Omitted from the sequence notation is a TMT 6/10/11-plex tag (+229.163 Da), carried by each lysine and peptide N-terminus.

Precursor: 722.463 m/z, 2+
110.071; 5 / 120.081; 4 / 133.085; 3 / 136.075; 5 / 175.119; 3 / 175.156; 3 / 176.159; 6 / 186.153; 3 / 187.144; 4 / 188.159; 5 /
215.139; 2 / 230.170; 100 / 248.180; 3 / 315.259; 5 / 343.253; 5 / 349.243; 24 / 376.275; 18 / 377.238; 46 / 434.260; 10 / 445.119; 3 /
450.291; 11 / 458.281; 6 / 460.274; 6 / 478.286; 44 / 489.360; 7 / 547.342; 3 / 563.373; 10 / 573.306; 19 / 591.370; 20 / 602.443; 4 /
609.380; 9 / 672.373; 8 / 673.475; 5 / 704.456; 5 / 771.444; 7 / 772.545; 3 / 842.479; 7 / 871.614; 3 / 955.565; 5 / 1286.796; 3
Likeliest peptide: LDDVVALIK - 0.90
PTMs: only the fixed ones
Calculated monoisotopic mass: 1442.9114 Da
Explained intensity: 45%
Bonds covered: 8 of 8
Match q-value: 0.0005
Fragment assignments: 230.17 -> whole tag, 315.26 -> a1, 343.25 -> b1, 376.28 -> y1, 458.28 -> b2, 489.36 -> y2, 573.31 -> b3, 602.44 -> y3, 672.37 -> b4, 673.48 -> y4, 771.44 -> b5, 772.55 -> y5, 842.48 -> b6, 871.61 -> y6, 955.57 -> b7

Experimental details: Proteolysis: trypsin. Which fragmentation method? HCD.